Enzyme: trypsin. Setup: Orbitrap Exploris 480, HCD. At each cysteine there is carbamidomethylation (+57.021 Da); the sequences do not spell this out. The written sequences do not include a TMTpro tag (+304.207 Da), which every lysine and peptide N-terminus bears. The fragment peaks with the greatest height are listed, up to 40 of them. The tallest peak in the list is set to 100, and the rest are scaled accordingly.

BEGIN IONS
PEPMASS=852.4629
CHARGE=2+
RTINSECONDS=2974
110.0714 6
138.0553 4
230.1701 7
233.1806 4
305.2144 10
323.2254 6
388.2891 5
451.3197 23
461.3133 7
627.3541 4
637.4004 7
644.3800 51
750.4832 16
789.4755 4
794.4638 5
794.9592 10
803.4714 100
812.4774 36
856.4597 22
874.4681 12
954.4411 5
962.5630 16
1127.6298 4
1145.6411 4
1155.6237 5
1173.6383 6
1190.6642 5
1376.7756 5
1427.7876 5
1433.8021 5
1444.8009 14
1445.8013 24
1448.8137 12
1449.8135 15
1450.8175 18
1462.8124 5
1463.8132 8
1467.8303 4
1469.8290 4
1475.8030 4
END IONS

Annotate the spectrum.
451.32 = y1 +K; 637.40 = y2 +W; 750.48 = y3 +L; 962.56 = y5 +PD; 461.31 = b1 +R; 954.44 = b6; 644.38 = b4-H3PO4; 856.46 = b6-H3PO4; 1155.62 = b8-H3PO4; 803.47 = precursor-H3PO4²⁺; 305.21 = tag ion

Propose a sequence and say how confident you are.
RGGS(ph)PDLWK - near certain